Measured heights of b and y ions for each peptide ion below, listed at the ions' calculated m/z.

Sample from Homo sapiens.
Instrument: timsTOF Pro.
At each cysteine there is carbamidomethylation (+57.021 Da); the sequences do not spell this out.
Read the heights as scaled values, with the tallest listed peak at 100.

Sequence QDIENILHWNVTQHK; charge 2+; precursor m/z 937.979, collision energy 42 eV
284.172;100 <y2>
412.230;61 <y3>
513.278;34 <y4>
713.346;52 <b6>
826.430;49 <b7>
912.469;19 <y7>
1049.528;37 <y8>
1263.612;8 <b10>